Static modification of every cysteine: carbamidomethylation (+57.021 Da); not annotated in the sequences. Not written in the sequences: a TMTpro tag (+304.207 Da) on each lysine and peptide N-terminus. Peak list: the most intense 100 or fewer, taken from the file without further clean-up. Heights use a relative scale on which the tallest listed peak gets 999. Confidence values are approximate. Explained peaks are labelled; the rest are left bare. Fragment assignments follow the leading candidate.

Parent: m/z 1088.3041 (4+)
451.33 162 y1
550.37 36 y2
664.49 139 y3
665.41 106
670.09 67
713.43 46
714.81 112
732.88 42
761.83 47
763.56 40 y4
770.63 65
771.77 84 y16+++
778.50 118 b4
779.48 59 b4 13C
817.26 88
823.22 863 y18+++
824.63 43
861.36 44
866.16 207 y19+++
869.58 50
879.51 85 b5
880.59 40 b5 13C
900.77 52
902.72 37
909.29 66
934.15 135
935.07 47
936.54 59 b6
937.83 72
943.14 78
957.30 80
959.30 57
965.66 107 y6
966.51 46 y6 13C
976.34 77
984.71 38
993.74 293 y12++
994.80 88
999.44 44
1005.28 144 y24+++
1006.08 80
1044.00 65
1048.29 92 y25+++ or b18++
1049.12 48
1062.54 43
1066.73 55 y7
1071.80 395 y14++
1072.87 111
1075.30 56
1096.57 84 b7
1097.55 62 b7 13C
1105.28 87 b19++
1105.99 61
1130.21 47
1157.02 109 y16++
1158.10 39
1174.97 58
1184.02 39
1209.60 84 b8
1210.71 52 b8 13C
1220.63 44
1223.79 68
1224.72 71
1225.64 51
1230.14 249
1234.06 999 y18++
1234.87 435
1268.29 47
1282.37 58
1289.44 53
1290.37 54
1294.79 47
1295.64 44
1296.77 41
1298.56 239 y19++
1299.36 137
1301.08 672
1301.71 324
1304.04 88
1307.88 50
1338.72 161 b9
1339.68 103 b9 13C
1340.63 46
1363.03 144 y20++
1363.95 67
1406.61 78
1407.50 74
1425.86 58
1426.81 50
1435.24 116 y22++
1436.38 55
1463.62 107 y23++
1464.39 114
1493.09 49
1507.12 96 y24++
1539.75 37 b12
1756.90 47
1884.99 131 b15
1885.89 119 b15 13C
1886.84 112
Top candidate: DMNLTGCLESGGSEEPGGIGVGEKDWTSDVNVK 99%
Mods: only the fixed ones
Mass error: +6.0 ppm
Bond coverage: 21 of 32
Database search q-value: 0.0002
Protein: 182 kDa tankyrase-1-binding protein (TNKS1BP1, Q9C0C2)

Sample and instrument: Origin (species): Homo sapiens. Sample details: strain: HEK293A; material: cells; extract: streptavidin pulldown of biotinylated proteins; multiplexed conditions: Galphaq(Q209L)-TurboID, Galphaq(wild type)-TurboID, TurboID-CaaX control. The protease here was trypsin. Fragmentation: CID; instrument: Orbitrap Fusion. Fragment m/z values are accurate only to about 0.5.